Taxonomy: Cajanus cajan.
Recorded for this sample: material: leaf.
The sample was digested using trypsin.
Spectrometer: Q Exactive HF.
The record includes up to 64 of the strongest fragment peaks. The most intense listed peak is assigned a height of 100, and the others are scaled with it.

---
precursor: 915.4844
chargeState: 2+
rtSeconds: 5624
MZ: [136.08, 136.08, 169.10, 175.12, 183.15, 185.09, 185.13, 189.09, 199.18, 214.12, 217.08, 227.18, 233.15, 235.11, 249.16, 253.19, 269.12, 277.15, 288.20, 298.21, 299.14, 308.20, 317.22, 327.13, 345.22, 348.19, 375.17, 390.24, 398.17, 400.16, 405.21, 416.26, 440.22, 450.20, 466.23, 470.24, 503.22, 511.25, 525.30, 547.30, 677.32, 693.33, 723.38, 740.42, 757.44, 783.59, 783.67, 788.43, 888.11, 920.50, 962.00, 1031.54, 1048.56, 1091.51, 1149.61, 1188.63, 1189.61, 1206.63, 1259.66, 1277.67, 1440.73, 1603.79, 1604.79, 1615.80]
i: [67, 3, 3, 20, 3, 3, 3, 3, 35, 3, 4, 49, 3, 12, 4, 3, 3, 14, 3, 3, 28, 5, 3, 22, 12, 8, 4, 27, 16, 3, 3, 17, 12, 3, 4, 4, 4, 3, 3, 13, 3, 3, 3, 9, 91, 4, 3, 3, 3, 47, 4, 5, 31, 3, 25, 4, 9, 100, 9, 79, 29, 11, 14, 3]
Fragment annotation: 136.08 -> imm. Y, 175.12 -> y1, 185.13 -> AI internal, 199.18 -> a2, 227.18 -> b2, 235.11 -> YA internal, 249.16 -> LY-CO internal, 277.15 -> LY internal, 288.20 -> y2, 299.14 -> YY-CO internal, 327.13 -> YY internal, 390.24 -> b3, 398.17 -> YYA internal, 416.26 -> y4, 440.22 -> LYY internal, 450.20 -> GTQY internal, 470.24 -> PIMGA internal, 511.25 -> LYYA internal, 547.30 -> y5, 740.42 -> y7-NH3, 757.44 -> y7, 920.50 -> y8, 1031.54 -> y9-NH3, 1048.56 -> y9, 1149.61 -> y10, 1188.63 -> y11-H2O, 1206.63 -> y11, 1259.66 -> y12-H2O, 1277.67 -> y12, 1440.73 -> y13, 1603.79 -> y14, 1604.79 -> y14 M+1
Suggested sequence: LLYYAGTQYPIMGAIR (prob. 99%)
Error: -0.2 ppm
Explained intensity: 87%
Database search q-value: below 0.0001
Protein match: DUF1995 domain-containing protein (KK1_003173, A0A151SQA7)
Residues: 341-356
Precursor neutral mass: 1828.954 Da
Stretches of unproven order: P10-I11, G13-A14